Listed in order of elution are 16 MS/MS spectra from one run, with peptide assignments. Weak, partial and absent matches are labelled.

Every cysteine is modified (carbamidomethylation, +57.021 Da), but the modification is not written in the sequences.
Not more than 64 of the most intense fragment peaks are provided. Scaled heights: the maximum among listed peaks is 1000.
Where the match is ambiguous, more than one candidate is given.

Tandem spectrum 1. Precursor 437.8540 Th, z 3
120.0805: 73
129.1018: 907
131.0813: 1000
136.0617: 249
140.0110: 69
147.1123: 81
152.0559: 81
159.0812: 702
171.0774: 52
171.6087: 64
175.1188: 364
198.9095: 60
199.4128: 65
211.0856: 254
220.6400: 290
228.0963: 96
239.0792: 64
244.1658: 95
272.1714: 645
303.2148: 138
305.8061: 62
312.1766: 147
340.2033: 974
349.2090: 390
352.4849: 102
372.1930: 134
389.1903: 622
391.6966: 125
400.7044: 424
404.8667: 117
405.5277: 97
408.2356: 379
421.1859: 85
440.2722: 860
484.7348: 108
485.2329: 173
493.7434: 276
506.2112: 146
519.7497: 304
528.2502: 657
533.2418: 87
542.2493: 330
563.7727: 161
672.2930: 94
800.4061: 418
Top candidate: SAS[Phospho]WGSTDHRK - 0.98
Interpreted peaks:
a2+ 131.0813
y1-H2O+ 129.1018
y3+ 440.2722
y9-H3PO4++ 528.2502
y7++ 400.7044
y7+ 800.4061
y3++ 220.6400
y8++ 493.7434
y8-NH3++ 485.2329
y10-H3PO4++ 563.7727
y2+ 303.2148
y6++ 372.1930
y7-H2O++ 391.6966
y8-H2O++ 484.7348
b3-H3PO4+ 228.0963
y1+ 147.1123

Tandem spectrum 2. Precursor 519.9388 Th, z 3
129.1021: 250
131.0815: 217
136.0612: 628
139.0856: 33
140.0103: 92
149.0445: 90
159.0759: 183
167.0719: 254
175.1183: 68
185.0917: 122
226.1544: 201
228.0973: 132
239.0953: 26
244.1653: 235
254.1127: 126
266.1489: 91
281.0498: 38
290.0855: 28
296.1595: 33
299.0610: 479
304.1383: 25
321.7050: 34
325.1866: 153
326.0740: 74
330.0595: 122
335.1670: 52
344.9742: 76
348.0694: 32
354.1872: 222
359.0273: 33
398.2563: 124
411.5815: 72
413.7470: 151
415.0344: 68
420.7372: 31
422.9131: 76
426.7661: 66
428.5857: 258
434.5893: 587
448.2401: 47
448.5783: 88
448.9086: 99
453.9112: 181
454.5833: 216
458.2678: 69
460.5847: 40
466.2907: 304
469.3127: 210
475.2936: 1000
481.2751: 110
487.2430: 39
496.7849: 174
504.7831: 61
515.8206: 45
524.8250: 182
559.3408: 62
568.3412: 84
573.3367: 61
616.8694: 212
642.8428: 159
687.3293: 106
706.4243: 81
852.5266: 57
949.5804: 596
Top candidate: SAS[Phospho]PSVPGPTKPKPK - 0.95 or S[Phospho]ASPSVPGPTKPKPK - 0.05
Same sequence; the site is what is uncertain.
Interpreted peaks (top candidate):
y9++ 475.2936
y9+ 949.5804
y9-H2O++ 466.2907
y1-H2O+ 129.1021
y2+ 244.1653
a2+ 131.0815
y12++ 616.8694
y4+ 469.3127
y2-H2O+ 226.1544
b2+ 159.0759
y10++ 524.8250
b3-H3PO4+ 228.0973
y7++ 398.2563
PGPTK internal 481.2751
y11++ 568.3412
b3+ 326.0740
y12+++ 411.5815
y8++ 426.7661
y11-H2O++ 559.3408
y8+ 852.5266
y10-H2O++ 515.8206

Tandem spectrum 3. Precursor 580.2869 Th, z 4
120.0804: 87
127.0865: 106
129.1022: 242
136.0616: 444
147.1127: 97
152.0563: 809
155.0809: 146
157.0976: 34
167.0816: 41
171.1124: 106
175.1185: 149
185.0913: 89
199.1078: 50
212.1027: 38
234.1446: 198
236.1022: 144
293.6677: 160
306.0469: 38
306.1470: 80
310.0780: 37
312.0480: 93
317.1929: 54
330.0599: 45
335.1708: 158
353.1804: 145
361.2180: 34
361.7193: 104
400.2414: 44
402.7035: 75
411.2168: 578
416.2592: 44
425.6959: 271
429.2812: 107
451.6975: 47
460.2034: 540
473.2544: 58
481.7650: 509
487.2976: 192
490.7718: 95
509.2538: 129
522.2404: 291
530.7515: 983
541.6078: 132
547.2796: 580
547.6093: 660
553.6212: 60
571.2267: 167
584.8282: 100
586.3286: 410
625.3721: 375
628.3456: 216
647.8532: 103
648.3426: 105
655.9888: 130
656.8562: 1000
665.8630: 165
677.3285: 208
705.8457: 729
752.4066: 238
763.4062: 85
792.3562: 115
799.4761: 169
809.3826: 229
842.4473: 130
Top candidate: PGPTPSGTNVGSSGRS[Phospho]PSKAVAAR - 0.70 or PGPTPSGTNVGSS[Phospho]GRSPSKAVAAR - 0.25
Same sequence; the site is what is uncertain.
Interpreted peaks (top candidate):
y14-H3PO4++ 656.8562
y14++ 705.8457
b9+ 809.3826
y13-H3PO4++ 628.3456
y13++ 677.3285
y5+ 487.2976
y8+ 799.4761
b4-H2O+ 335.1708
y1+ 175.1185
b2+ 155.0809
b4+ 353.1804
y20+++ 655.9888
y18-H3PO4++ 842.4473
b9-NH3+ 792.3562
a2+ 127.0865
y12-H3PO4++ 584.8282
y16-H3PO4++ 763.4062
y3+ 317.1929
y8++ 400.2414
y4+ 416.2592

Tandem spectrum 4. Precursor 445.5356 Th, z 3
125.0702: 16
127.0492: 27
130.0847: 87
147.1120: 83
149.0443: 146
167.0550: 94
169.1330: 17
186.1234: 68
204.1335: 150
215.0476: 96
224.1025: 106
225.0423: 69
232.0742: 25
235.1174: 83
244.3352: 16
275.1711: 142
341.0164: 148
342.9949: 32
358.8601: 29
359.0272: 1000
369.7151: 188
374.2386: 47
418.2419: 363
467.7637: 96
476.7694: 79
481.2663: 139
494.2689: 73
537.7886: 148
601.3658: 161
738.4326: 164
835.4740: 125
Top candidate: ACS[Phospho]TPHVQVAGK - 0.80 or ACST[Phospho]PHVQVAGK - 0.20
Same sequence; the site is what is uncertain.
Interpreted peaks (top candidate):
y8++ 418.2419
y7++ 369.7151
y6+ 601.3658
y2+ 204.1335
y3+ 275.1711
y8+ 835.4740
y1-NH3+ 130.0847
y1+ 147.1120
y2-H2O+ 186.1234
y4+ 374.2386
b2+ 232.0742

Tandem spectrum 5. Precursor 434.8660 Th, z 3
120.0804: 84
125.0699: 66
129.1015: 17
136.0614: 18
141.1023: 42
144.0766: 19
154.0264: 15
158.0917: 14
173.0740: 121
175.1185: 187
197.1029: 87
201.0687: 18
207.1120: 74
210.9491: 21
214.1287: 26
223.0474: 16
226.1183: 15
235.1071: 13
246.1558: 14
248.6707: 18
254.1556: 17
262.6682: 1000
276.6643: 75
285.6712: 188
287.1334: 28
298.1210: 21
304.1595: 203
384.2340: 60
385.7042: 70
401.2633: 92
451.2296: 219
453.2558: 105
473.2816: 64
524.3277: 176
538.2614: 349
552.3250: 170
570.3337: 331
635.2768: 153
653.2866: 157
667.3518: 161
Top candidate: GRLGS[Phospho]VDSFER - 0.99
Interpreted peaks:
y4+ 538.2614
y3+ 451.2296
y2+ 304.1595
y1+ 175.1185
b6-H3PO4+ 552.3250
b7-H3PO4+ 667.3518
y5+ 653.2866
y5-H2O+ 635.2768
b5-H3PO4+ 453.2558
b2-NH3+ 197.1029
Imm-F 120.0804
b6-H3PO4++ 276.6643
SF-CO internal 207.1120
b4+ 384.2340
y2-NH3+ 287.1334
b2+ 214.1287
y3++ 226.1183
y1-NH3+ 158.0917
SF internal 235.1071

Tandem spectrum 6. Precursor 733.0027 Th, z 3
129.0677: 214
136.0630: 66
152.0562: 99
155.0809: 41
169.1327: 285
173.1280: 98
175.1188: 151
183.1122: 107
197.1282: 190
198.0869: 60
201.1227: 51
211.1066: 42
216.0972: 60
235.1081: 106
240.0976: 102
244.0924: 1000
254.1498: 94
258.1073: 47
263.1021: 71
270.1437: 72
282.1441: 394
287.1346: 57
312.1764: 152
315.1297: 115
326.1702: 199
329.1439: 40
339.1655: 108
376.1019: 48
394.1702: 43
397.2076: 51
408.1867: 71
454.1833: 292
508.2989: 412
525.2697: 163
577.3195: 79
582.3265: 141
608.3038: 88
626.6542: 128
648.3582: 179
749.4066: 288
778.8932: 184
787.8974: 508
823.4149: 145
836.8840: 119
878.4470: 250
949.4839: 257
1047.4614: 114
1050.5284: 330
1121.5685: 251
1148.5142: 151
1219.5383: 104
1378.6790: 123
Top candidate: [Gln->pyro-Glu]-QVAGDAPVEQATAETAS[Phospho]PVHR - 0.99
Interpreted peaks:
AGD internal 244.0924
y15-H3PO4++ 787.8974
y4+ 508.2989
b3+ 282.1441
y10-H3PO4+ 1050.5284
y7-H3PO4+ 749.4066
PV-CO internal 169.1327
y9-H3PO4+ 949.4839
y11-H3PO4+ 1121.5685
y8-H3PO4+ 878.4470
PVE internal 326.1702
PV internal 197.1282
y6-H3PO4+ 648.3582
y2+ 312.1764
y1+ 175.1188
y10+ 1148.5142
y16-H3PO4++ 823.4149
y13-H3PO4+ 1378.6790
y15++ 836.8840
AGDA internal 315.1297
y9+ 1047.4614
b4+ 339.1655
a2+ 183.1122
y11+ 1219.5383
EQ-H2O internal 240.0976
a3+ 254.1498
y5-H3PO4+ 577.3195
APVE internal 397.2076
EQ internal 258.1073
b2+ 211.1066
y5-H2O++ 329.1439

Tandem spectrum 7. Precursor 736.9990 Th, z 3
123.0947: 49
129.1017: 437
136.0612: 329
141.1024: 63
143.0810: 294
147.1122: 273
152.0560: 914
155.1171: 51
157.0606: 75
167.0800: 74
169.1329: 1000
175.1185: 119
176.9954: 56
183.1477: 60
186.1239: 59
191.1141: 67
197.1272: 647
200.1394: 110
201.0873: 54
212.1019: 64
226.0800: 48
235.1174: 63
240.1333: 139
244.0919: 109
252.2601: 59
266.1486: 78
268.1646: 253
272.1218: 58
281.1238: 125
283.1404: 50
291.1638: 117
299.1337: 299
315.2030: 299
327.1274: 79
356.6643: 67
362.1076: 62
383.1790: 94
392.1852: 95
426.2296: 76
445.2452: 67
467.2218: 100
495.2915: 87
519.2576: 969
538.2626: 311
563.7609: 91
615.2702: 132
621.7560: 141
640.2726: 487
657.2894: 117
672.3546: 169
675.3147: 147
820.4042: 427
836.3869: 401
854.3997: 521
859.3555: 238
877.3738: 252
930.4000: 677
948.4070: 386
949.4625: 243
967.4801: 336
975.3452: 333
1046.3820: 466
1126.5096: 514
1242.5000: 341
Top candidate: AASSPSNPAALPVASDSS[Phospho]PMGSK - 0.65 or AASSPSNPAALPVASDS[Phospho]SPMGSK - 0.25
Same sequence; the site is what is uncertain.
Interpreted peaks (top candidate):
y5+ 519.2576
b10+ 854.3997
y10+ 1046.3820
y1-H2O+ 129.1017
b10-H2O+ 836.3869
y10-H3PO4+ 948.4070
y12+ 1242.5000
b11+ 967.4801
y9+ 975.3452
PSNPAA internal 538.2626
b4-H2O+ 299.1337
b2+ 143.0810
y1+ 147.1122
PVA internal 268.1646
y9-H3PO4+ 877.3738
b11-H2O+ 949.4625
y7-H3PO4+ 675.3147
y12++ 621.7560
PAA internal 240.1333
b7+ 615.2702
y3+ 291.1638
PSNPA internal 467.2218
b3-H2O+ 212.1019
SSP internal 272.1218
NPA internal 283.1404

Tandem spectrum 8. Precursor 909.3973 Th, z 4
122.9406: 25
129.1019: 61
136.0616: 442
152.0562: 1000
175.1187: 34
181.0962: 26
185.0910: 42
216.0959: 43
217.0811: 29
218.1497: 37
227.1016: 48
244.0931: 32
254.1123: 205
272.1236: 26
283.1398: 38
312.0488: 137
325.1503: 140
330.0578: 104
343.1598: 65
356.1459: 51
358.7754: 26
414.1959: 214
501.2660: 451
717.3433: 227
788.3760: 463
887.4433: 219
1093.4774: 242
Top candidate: ENENIHNQNPEELCTS[Phospho]PTLMTSQVASEPGEAK - 0.35 or ENENIHNQNPEELCTSPTLMTS[Phospho]QVASEPGEAK - 0.05 or ENENIHNQNPEELCTSPTLMT[Phospho]SQVASEPGEAK - 0.05 or ENENIHNQNPEELCT[Phospho]SPTLMTSQVASEPGEAK - 0.05
Same sequence; the site is what is uncertain.
Interpreted peaks (top candidate):
y8+ 788.3760
y5+ 501.2660
b9+ 1093.4774
y7+ 717.3433
y9+ 887.4433
y1-H2O+ 129.1019
PEE internal 356.1459
a2+ 216.0959
y2+ 218.1497
b2+ 244.0931

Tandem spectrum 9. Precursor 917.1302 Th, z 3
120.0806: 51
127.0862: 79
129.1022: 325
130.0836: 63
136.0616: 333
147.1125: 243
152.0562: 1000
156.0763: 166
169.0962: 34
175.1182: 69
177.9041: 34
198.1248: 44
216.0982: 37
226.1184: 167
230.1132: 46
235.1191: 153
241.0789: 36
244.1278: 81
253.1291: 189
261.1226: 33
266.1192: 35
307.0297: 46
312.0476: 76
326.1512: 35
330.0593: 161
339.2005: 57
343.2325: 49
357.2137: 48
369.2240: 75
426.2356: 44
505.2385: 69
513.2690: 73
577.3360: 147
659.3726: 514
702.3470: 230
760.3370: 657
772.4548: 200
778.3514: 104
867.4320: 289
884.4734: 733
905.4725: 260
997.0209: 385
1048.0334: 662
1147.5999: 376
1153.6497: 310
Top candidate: KDLSLGLDDSRTNT[Phospho]PQGVLPSSQLK - 0.70 or KDLSLGLDDS[Phospho]RTNTPQGVLPSSQLK - 0.10 or KDLSLGLDDSRT[Phospho]NTPQGVLPSSQLK - 0.10
Same sequence; the site is what is uncertain.
Interpreted peaks (top candidate):
precursor-H3PO4+++ 884.4734
y20-H3PO4++ 1048.0334
y6+ 659.3726
b19-H3PO4++ 997.0209
y1-H2O+ 129.1022
y11+ 1153.6497
y17-H3PO4++ 905.4725
y1+ 147.1125
y7+ 772.4548
b2-H2O+ 226.1184
y11++ 577.3360
b2+ 244.1278
PSSQL internal 513.2690
b3-H2O+ 339.2005
b3+ 357.2137
b4-H2O+ 426.2356
TN internal 216.0982

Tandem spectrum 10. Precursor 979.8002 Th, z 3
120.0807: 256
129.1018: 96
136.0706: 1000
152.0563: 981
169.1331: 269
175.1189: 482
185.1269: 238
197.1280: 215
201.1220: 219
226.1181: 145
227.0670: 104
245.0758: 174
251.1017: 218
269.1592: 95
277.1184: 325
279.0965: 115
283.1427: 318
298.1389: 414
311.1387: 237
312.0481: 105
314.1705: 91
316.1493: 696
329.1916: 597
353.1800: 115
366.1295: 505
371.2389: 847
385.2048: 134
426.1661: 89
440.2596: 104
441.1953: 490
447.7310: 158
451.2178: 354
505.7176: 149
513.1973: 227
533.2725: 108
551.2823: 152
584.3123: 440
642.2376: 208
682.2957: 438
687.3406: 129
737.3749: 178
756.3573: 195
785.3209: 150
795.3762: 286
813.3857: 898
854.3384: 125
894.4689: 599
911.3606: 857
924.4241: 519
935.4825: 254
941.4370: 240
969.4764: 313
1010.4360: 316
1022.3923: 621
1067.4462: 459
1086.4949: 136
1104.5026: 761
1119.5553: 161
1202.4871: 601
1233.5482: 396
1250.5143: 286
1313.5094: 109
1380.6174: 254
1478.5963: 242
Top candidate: LAEAPSPAPTPSPTPVEDLGPQTSTS[Phospho]PGR - 0.55 or LAEAPSPAPTPSPTPVEDLGPQTS[Phospho]TSPGR - 0.15 or LAEAPSPAPTPSPTPVEDLGPQTST[Phospho]SPGR - 0.10 or LAEAPSPAPTPSPTPVEDLGPQT[Phospho]STSPGR - 0.05
Same sequence; the site is what is uncertain.
Interpreted peaks (top candidate):
y3+ 329.1916
y1+ 175.1189
y10+ 1067.4462
y9+ 1010.4360
y10-H3PO4+ 969.4764
b10+ 935.4825
b2+ 185.1269
b8+ 737.3749
b12+ 1119.5553
b6-H2O+ 551.2823
y7+ 785.3209
y9++ 505.7176
b4+ 385.2048
y7-H3PO4+ 687.3406
b3+ 314.1705

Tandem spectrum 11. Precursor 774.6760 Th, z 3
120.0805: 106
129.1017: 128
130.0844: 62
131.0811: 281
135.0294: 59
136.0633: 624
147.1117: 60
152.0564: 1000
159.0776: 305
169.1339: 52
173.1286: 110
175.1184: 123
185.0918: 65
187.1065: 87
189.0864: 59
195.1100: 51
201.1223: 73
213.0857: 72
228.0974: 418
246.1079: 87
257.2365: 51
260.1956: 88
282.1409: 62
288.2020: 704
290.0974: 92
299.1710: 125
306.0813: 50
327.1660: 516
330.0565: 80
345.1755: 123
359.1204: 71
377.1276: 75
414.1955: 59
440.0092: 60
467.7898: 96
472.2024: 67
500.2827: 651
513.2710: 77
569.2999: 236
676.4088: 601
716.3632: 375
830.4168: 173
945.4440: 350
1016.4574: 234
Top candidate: SASVVSSDSISTSADNFS[Phospho]PDLR - 0.90
Interpreted peaks:
y2+ 288.2020
y4+ 500.2827
b4-H2O+ 327.1660
b3-H2O+ 228.0974
y8-H3PO4+ 945.4440
b2+ 159.0776
a2+ 131.0811
y5-H3PO4+ 569.2999
y7-H3PO4+ 830.4168
y1+ 175.1184
b4+ 345.1755
SI-CO internal 173.1286
Imm-F 120.0805
SSD internal 290.0974
b3+ 246.1079
SV internal 187.1065
b6-H2O+ 513.2710
SSDS internal 377.1276
SI internal 201.1223
PD internal 213.0857
PD-CO internal 185.0918
ST internal 189.0864

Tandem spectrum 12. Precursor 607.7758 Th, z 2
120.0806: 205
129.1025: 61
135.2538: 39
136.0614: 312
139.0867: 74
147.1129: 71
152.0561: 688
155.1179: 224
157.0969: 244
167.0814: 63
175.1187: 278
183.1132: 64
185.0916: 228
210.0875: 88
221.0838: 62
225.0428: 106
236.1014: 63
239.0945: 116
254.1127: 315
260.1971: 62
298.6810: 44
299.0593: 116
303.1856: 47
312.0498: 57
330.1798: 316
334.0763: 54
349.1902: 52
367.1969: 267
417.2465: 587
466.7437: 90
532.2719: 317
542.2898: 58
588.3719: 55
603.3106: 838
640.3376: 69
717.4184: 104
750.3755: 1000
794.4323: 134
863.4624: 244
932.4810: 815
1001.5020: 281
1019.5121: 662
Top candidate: PSS[Phospho]LFADLER - 0.99
Interpreted peaks:
y6+ 750.3755
y5+ 603.3106
y8-H3PO4+ 932.4810
y9-H3PO4+ 1019.5121
y3+ 417.2465
y4+ 532.2719
b3-H3PO4+ 254.1127
y1+ 175.1187
b4-H3PO4+ 367.1969
a2+ 157.0969
y7+ 863.4624
b2+ 185.0916
Imm-F 120.0806
y8-H3PO4++ 466.7437
b2-H2O+ 167.0814
b3-H2O+ 334.0763

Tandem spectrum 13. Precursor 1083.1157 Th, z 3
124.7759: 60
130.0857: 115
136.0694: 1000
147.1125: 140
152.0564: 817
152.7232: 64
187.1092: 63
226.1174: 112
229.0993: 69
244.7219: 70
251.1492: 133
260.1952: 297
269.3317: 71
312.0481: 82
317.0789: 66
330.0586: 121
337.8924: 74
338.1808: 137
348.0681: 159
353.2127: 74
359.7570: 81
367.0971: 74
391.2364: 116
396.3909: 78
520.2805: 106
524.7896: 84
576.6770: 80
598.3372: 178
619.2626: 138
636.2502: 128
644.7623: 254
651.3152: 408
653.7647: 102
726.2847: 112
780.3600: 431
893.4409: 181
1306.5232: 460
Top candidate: HLSPNDNENDTSYVIES[Phospho]DEDLEMEMLK - 0.35 or HLSPNDNENDTS[Phospho]YVIESDEDLEMEMLK - 0.20 or HLSPNDNENDT[Phospho]SYVIESDEDLEMEMLK - 0.15 or HLS[Phospho]PNDNENDTSYVIESDEDLEMEMLK - 0.10
Same sequence; the site is what is uncertain.
Interpreted peaks (top candidate):
b12-H2O+ 1306.5232
y6+ 780.3600
y5+ 651.3152
y2+ 260.1952
y7+ 893.4409
y1+ 147.1125
b11++ 619.2626
b3+ 338.1808
b2+ 251.1492
y3+ 391.2364
y1-NH3+ 130.0857
y4+ 520.2805
b12-H2O++ 653.7647

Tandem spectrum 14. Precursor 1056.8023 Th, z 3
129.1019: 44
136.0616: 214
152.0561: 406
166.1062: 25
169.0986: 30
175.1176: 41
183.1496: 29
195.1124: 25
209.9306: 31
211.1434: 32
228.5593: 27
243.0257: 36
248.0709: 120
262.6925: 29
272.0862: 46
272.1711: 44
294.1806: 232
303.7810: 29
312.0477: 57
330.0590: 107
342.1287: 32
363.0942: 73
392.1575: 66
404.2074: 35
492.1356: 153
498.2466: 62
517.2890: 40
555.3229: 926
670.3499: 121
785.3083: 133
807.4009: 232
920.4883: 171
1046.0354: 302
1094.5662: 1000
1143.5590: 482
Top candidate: SCDEPLT[Phospho]PPPHS[Phospho]PTSMLQLIHDPVSPR - 0.60 or SCDEPLT[Phospho]PPPHSPTS[Phospho]MLQLIHDPVSPR - 0.20 or SCDEPLT[Phospho]PPPHSPT[Phospho]SMLQLIHDPVSPR - 0.10
Same sequence; the site is what is uncertain.
Interpreted peaks (top candidate):
y20-H3PO4++ 1094.5662
y5+ 555.3229
y20++ 1143.5590
y19-H3PO4++ 1046.0354
y7+ 807.4009
y8+ 920.4883
b4+ 492.1356
b7-H3PO4+ 785.3083
y6+ 670.3499
b2+ 248.0709
b3+ 363.0942
PLT[Phospho] internal 392.1575
y2+ 272.1711
y1+ 175.1176
y9++ 517.2890
y7++ 404.2074
DEP internal 342.1287
PL internal 211.1434
PL-CO internal 183.1496
PP internal 195.1124

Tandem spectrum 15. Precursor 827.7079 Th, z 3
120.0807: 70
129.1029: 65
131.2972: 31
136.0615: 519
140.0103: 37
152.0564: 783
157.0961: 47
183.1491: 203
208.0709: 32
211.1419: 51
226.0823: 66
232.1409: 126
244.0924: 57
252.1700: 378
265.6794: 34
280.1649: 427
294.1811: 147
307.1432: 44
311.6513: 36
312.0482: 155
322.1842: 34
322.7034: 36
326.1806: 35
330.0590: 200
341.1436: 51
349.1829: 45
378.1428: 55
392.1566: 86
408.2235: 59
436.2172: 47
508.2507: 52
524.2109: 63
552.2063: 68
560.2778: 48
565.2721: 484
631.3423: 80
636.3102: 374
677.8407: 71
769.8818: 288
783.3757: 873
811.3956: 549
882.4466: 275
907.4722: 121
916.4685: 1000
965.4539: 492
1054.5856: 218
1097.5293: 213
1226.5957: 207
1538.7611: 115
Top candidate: SSS[Phospho]PIPLT[Phospho]PSKEGSAVFAGFEGR - 0.65 or S[Phospho]SSPIPLT[Phospho]PSKEGSAVFAGFEGR - 0.15 or SS[Phospho]SPIPLT[Phospho]PSKEGSAVFAGFEGR - 0.15
Same sequence; the site is what is uncertain.
Interpreted peaks (top candidate):
y18-H3PO4++ 916.4685
y7+ 783.3757
y16-H3PO4++ 811.3956
y18++ 965.4539
y5+ 565.2721
y6+ 636.3102
y15++ 769.8818
y8+ 882.4466
y11+ 1097.5293
PI-CO internal 183.1491
y2+ 232.1409
y15+ 1538.7611
PLT[Phospho] internal 392.1566
y13++ 677.8407
Imm-F 120.0807
b5+ 552.2063
a5+ 524.2109
b3-H3PO4+ 244.0924
S[Phospho]PI internal 378.1428
y4+ 508.2507
b4-H3PO4+ 341.1436
PI internal 211.1419

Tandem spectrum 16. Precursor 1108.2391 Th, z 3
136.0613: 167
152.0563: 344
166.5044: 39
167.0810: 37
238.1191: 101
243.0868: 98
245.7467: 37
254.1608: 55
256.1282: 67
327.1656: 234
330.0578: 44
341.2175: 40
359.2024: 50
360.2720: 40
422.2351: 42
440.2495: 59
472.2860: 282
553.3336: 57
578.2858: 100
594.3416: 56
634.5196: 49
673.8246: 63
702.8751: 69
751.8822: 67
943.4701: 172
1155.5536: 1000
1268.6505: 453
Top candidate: RPLSAS[Phospho]LGQLNEVGLPSAAILPDEGAVDLPSR - 0.45 or RPLS[Phospho]ASLGQLNEVGLPSAAILPDEGAVDLPSR - 0.45
Same sequence; the site is what is uncertain.
Interpreted peaks (top candidate):
y11+ 1155.5536
y12+ 1268.6505
y4+ 472.2860
PSAA internal 327.1656
y9+ 943.4701
PSA-H2O internal 238.1191
y11++ 578.2858
b14-H3PO4++ 702.8751
b14++ 751.8822
PSA internal 256.1282
b12++ 673.8246
PSAAI internal 440.2495
PSAAIL internal 553.3336
b6-H3PO4+ 594.3416
b2+ 254.1608
y3+ 359.2024

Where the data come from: The biological source of the sample is Homo sapiens. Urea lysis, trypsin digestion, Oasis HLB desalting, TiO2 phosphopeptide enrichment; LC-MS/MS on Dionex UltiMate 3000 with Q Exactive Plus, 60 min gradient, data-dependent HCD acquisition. Sample details: material: cancer cell line. Protein digestion was performed with trypsin. Spectra from Q Exactive Plus.